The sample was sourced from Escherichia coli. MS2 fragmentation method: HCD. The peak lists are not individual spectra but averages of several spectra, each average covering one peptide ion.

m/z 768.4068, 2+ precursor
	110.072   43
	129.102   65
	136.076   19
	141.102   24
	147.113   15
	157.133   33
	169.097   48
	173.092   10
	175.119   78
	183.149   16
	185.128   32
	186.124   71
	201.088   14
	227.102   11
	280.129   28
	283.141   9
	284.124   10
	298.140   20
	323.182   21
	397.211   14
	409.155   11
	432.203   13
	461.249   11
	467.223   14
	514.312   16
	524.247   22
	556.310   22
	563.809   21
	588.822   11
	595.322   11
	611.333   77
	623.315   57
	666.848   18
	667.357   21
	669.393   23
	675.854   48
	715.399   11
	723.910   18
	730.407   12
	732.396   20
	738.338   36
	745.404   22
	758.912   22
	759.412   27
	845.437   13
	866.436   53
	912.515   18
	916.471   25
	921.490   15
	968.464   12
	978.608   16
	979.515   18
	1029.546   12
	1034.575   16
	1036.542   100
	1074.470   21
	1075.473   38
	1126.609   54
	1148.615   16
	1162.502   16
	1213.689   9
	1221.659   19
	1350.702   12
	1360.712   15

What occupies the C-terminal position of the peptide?
Arginine, R.

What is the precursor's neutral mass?
Evaluating 2 × (m/z − 1.00728) gives 1534.799 Da.

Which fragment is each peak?
- a2, 157.133
- y1, 175.119
- b2, 185.128
- y4, 524.247
- y5, 623.315
- y6, 738.338
- y7, 866.436
- y8, 979.515
- y9, 1036.542

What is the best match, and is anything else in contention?
1. ALEK(cm)GIKDVSFDR [high]

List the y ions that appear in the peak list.
y1, y4, y5, y6, y7, y8 and y9.

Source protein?
Large ribosomal subunit protein uL18 (rplR, P0C018), residues 82 to 94.